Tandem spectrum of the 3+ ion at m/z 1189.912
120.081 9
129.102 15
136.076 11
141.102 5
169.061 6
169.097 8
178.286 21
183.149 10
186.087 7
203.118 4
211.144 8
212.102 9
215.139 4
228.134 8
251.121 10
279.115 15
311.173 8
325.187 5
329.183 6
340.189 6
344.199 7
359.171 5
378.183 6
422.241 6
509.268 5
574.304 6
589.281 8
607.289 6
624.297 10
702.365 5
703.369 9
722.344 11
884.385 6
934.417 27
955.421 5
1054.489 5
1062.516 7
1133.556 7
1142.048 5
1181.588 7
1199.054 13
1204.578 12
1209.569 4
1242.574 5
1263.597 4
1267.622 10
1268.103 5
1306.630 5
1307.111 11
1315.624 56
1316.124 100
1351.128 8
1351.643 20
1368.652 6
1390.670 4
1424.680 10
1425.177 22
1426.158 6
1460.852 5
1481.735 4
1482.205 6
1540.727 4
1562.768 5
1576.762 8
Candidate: FMVQTIFAPPNISDMEAVWKEAKPDELMDSK
Est. probability: 0.90
Close rivals: none close
Monoisotopic mass: 3566.7136 Da | Explained intensity: 60% | Bond coverage: 12 of 30 | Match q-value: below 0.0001 | Protein match: Vesicle-associated membrane protein-associated protein A (Vapa, Q9WV55) | Species: Mus musculus | Observed mass: 3566.714 Da | Order not shown by the fragments: F1-M2, Q4-T5, P9-V18, K20-E21, P24-D25, E26-K31
Ions assigned:
m/z 120.081: immonium F
m/z 129.102: y1-H2O
m/z 251.121: a2
m/z 279.115: b2
m/z 311.173: VQT-H2O internal
m/z 325.187: PNI internal
m/z 329.183: VQT internal
m/z 359.171: MVQ internal
m/z 378.183: b3
m/z 422.241: PPNI internal
m/z 509.268: PPNIS internal
m/z 589.281: b5-H2O
m/z 607.289: b5
m/z 624.297: PPNISD internal
m/z 702.365: b6-H2O
m/z 722.344: y6
m/z 934.417: y8
m/z 1062.516: y9
m/z 1133.556: y10
m/z 1209.569: b21-NH3++
m/z 1306.630: y23-H2O++
m/z 1307.111: y23-NH3++
m/z 1315.624: y23++
m/z 1316.124: y23++ isotope
m/z 1351.128: y24++
m/z 1390.670: y12
m/z 1424.680: y25++
m/z 1425.177: y25++ isotope
m/z 1576.762: y13

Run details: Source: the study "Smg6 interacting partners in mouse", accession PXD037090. The origin of the sample is Mus musculus. Sample conditions: material: chromatoid body from testis; genotype: Smg6 germ-cell conditional knockout (Ngn3-Cre); extract: DDX4 immunoprecipitation (chromatoid body isolation). The digest was prepared with trypsin. Instrument: LTQ Orbitrap Elite, HCD.